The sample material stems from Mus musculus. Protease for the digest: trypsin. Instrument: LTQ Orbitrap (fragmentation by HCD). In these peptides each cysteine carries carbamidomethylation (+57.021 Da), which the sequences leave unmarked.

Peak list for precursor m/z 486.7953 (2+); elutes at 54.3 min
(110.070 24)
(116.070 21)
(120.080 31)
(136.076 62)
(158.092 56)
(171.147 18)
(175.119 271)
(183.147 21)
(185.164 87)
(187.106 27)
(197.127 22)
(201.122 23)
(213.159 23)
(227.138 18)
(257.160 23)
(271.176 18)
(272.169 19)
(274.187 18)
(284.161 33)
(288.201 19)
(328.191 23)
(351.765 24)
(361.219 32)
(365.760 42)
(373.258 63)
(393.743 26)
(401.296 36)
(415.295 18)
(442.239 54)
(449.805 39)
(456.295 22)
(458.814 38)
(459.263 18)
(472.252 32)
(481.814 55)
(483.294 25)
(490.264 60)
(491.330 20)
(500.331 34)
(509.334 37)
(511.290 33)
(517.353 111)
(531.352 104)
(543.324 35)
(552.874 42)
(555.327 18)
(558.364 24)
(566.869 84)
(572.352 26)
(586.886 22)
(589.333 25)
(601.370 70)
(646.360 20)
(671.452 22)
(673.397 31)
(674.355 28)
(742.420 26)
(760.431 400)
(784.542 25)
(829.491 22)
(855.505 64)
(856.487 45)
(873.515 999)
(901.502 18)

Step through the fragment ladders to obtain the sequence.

Charge 2+ and m/z 486.7953 put the neutral mass of the precursor at 971.576 Da.

y series, C-terminal end first, starting from the mass of water plus a proton (19.018):
y1 175.119: +156.101 = R
y2 288.201: +113.082 = L/I
y4 459.263: +171.062 = a gap consistent with G + N
y5 572.352: +113.089 = L/I
y6 673.397: +101.045 = T
y7 760.431: +87.034 = S
y8 873.515: +113.084 = L/I
From: last y ion; to: whole peptide (MH+); difference: 99.07 = tentatively V

That gives [gap 99.07]LSTL[gap 171.062]LR; these steps do not settle the rest. Mass does not tell L from I, so L stands for either.

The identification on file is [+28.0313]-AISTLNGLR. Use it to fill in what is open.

The gap of 99.07 is [+28.0313]-A, calculated 99.068.
The gap of 171.062 is NG, calculated 171.064.
Total: 971.576 Da calculated, 971.576 Da from the precursor.

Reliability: 0.90
Matched peaks: 873.52 [y8]; 760.43 [y7]; 175.12 [y1]; 185.16 [a2]; 855.51 [y8-H2O]; 158.09 [y1-NH3]; 442.24 [y4-NH3]; 856.49 [y8-NH3]; 673.40 [y6]; 572.35 [y5]; 742.42 [y7-H2O]; 201.12 [internal IS]; 213.16 [b2]; 288.20 [y2]; 459.26 [y4]; 555.33 [y5-NH3]; 271.18 [y2-NH3]